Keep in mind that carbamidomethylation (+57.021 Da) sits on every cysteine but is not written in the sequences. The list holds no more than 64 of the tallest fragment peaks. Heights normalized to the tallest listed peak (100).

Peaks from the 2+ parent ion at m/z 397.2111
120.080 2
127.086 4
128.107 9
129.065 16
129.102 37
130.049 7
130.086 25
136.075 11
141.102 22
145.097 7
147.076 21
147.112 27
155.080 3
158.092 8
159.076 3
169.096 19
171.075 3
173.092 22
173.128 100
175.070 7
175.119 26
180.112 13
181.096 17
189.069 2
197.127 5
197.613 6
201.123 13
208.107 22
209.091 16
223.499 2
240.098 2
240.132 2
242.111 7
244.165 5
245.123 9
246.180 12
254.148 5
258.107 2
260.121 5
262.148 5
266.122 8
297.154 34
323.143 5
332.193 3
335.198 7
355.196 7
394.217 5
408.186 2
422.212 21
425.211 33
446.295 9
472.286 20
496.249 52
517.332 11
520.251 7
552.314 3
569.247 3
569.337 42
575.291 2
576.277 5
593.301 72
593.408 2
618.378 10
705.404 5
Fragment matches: 175.119 y1 +R, 262.148 y2 +S, 425.211 y3 +Y, 496.249 y4 +A, 593.301 y5 +P, 297.154 y5^2+, 201.123 b2 +TV, 158.092 y1-NH3, 245.123 y2-NH3, 408.186 y3-NH3, 575.291 y5-H2O, 576.277 y5-NH3, 173.128 a2, 141.102 int PA-CO, 169.096 int PA, 197.127 int VP, 136.075 immonium Y
Proposed sequence: TVPAYSR
Probability correct: 0.98
Calculated mass: 792.4130 Da; Precursor error: -6.7 ppm; Share of listed intensity explained: 47%; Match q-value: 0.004; From protein: Ribosome biogenesis protein BOP1 (Bop1, P97452); Residues: 338-344; Organism: Mus musculus; Observed mass: 792.408 Da; Order not shown by the fragments: T1-V2

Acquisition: The material is from Mus musculus. Recorded for this sample: material: male germ cells; fraction: fraction 2. Digestion protease: trypsin. Tandem mass spectra were obtained on Q Exactive HF by means of HCD fragmentation.